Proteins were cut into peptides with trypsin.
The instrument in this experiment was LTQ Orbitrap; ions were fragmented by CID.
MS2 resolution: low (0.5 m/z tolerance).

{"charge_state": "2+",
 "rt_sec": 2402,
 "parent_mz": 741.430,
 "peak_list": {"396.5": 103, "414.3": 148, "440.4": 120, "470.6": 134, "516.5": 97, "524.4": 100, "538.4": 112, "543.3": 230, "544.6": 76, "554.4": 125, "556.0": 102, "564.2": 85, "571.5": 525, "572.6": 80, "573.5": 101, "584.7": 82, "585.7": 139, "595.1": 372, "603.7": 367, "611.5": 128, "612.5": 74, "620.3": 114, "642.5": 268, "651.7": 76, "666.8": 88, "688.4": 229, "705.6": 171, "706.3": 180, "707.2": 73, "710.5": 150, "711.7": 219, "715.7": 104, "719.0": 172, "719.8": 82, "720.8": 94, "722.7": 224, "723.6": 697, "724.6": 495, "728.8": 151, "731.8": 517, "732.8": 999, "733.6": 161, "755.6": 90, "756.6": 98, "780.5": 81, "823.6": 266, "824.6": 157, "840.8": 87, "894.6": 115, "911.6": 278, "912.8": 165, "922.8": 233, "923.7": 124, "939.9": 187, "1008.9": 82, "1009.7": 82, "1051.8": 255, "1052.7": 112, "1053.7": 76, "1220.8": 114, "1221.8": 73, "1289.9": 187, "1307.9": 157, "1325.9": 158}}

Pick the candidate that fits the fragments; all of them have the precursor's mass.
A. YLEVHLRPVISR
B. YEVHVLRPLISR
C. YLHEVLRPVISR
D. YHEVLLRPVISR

Option C. Matched b and y fragment ions: 11 for A, 5 for B, 14 for C and 10 for D.

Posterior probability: 0.99
Interpreted peaks: prec-H2O^2+ = 732.8, y5 = 571.5, y10^2+ = 603.7, b7 = 911.6, b5 = 642.5, y9-NH3 = 1051.8, b4 = 543.3, b11-H2O = 1289.9, y8 = 939.9, b7 iso1 = 912.8, b11 = 1307.9, y6-NH3 = 710.5, b3 = 414.3, y8^2+ = 470.6, y5-NH3 or b9^2+ = 554.4, b7-NH3 = 894.6, b10 = 1220.8, y9-NH3 iso1 = 1052.7, b3-H2O = 396.5, b6 = 755.6, y7 = 840.8, y5 iso1 = 572.6, b10 iso1 = 1221.8